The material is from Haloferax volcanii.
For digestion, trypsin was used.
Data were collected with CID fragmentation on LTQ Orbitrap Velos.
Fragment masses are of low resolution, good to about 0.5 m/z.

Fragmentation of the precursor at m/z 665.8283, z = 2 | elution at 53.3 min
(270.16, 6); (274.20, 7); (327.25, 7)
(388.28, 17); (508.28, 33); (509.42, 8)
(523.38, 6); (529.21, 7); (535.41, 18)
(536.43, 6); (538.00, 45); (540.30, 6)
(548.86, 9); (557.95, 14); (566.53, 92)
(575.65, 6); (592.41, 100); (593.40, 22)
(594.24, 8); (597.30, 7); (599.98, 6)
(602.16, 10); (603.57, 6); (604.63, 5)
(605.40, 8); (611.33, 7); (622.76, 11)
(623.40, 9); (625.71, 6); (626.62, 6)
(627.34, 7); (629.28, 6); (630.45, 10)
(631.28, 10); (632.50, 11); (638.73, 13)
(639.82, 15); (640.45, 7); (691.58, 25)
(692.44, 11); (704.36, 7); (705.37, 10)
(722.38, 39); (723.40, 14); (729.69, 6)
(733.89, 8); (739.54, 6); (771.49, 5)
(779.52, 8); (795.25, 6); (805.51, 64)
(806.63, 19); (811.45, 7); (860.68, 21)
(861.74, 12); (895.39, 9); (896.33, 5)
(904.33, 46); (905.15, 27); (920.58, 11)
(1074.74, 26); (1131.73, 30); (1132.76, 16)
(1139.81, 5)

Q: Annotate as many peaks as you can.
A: 274.20 = y2; 388.28 = y3; 508.28 = b6-H2O; 535.41 = y4; 536.43 = y4 13C; 538.00 = y10²⁺; 566.53 = y11²⁺; 592.41 = y5; 593.40 = y5 13C; 602.16 = y12²⁺; 623.40 = b7-NH3; 640.45 = b7; 691.58 = y6; 692.44 = y6 13C; 722.38 = b8-NH3; 723.40 = b8-NH3 13C; 739.54 = b8; 779.52 = b9-NH3; 805.51 = y7; 806.63 = y7 13C; 920.58 = y8; 1074.74 = y10; 1131.73 = y11; 1132.76 = y11 13C

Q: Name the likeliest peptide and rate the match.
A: QAGPGDNVGFNVR
ID confidence: 99%

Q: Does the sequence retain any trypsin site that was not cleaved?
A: No missed sites.